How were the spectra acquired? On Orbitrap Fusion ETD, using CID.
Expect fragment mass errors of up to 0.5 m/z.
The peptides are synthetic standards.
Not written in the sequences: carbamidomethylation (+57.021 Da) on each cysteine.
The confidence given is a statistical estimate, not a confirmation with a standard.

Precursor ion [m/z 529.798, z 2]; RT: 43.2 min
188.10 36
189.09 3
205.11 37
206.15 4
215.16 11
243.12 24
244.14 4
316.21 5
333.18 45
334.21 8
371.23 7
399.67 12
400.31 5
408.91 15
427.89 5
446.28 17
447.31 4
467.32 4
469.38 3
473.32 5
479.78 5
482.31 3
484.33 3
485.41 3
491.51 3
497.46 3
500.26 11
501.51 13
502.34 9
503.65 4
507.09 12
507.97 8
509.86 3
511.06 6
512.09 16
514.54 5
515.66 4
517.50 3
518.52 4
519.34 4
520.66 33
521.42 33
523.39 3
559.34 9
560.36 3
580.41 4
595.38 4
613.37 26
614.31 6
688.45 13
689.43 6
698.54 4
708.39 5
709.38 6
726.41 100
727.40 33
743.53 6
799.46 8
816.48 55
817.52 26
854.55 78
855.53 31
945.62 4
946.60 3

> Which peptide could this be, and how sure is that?
  LEQELLKW | secure, 99%

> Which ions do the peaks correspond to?
- y1+, 205.11
- a2+, 215.16
- b2+, 243.12
- y2-NH3+, 316.21
- y2+, 333.18
- b3+, 371.23
- y6++, 408.91
- y3+, 446.28
- y3+ iso1, 447.31
- y7++, 473.32
- b4-H2O+, 482.31
- b4+, 500.26
- precursor-H2O++, 520.66
- y4+, 559.34
- y4+ iso1, 560.36
- b5-H2O+, 595.38
- b5+, 613.37
- b5+ iso1, 614.31
- y5+, 688.45
- y5+ iso1, 689.43
- b6-H2O+, 708.39
- b6-NH3+, 709.38
- b6+, 726.41
- b6+ iso1, 727.40
- y6-NH3+, 799.46
- y6+, 816.48
- y6+ iso1, 817.52
- b7+, 854.55
- b7+ iso1, 855.53
- y7+, 945.62